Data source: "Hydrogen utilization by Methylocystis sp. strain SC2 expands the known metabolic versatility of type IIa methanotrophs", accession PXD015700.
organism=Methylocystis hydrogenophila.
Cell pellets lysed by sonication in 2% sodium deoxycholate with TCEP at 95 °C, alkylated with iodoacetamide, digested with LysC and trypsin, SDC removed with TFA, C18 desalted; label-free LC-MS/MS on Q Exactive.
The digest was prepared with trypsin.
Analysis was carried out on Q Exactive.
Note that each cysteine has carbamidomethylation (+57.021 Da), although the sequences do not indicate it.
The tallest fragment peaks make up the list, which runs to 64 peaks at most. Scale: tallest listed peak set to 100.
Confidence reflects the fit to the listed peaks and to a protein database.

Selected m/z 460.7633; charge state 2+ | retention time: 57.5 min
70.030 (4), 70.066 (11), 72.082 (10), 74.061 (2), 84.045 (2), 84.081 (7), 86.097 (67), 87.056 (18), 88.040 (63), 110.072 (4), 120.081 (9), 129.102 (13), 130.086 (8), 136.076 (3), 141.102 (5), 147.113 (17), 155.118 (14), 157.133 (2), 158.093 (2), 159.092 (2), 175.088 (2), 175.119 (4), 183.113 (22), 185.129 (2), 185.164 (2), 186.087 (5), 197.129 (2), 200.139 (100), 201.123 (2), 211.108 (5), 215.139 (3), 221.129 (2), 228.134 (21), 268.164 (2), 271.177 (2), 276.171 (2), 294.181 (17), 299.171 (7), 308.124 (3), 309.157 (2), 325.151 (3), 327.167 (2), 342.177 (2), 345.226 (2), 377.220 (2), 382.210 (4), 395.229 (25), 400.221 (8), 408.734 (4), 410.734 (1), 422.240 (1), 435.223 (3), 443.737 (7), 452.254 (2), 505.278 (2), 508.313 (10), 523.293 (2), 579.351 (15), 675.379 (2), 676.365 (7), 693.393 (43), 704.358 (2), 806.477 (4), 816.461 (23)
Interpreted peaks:
y1+: 147.113
y2+: 294.181
y3+: 395.229
y4+: 508.313
y5+: 579.351
y6+: 693.393
y7+: 806.477
b2+: 228.134
b3+: 342.177
y1-H2O+: 129.102
y1-NH3+: 130.086
y2-H2O+: 276.171
y3-H2O+: 377.220
y6-H2O+: 675.379
y6-NH3+: 676.365
b2-NH3+: 211.108
b3-NH3+: 325.151
a1+: 87.056
a2+: 200.139
prec-NH3++: 452.254
internal-AL-CO: 157.133
internal-NA-CO: 158.093
internal-AL: 185.129
internal-NA: 186.087
internal-LT-H2O: 197.129
internal-LT: 215.139
internal-LNA: 299.171
internal-NALT: 400.221
imm(T): 74.061
imm(K-NH3): 84.081
imm(L/I): 86.097
imm(F): 120.081
Ranked matches:
#1 NLNALTFK (0.99)
Theoretical neutral mass: 919.5127 Da
Error: -0.7 ppm
Share of listed intensity explained: 67%
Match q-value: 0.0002
Order not fixed by the main ion series: none